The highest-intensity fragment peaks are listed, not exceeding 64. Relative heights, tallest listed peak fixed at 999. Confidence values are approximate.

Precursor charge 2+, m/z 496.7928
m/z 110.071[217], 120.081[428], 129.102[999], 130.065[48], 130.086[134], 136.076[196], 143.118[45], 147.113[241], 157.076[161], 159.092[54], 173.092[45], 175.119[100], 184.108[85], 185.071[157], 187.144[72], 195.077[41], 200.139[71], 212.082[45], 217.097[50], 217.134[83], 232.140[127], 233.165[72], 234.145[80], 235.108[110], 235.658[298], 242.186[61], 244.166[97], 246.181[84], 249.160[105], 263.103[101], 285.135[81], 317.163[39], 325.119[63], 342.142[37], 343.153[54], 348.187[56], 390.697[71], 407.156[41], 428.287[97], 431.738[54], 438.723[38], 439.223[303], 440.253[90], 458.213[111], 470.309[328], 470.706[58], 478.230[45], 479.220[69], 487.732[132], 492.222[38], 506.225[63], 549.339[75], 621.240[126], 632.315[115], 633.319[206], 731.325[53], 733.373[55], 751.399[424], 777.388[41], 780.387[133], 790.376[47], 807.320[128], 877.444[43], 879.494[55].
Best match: LKSDFGVVK 98%
PTMs: none
Theoretical neutral mass: 991.5702 Da
Mass error: +0.8 ppm
Share of listed intensity explained: 35%
Bonds covered: 5 of 8
What each peak is:
ion	m/z
F immonium	120.081
y1-H2O+	129.102
y1-NH3+	130.086
y1+	147.113
b2+	242.186
y2+	246.181
internal SDFG	407.156
y8-NH3++	431.738
y8++	440.253
internal KSDF	478.230
y5+	549.339
y7+	751.399
y8+	879.494

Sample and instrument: Proteins were digested with trypsin. Spectra were recorded on Orbitrap Exploris 480 using HCD fragmentation.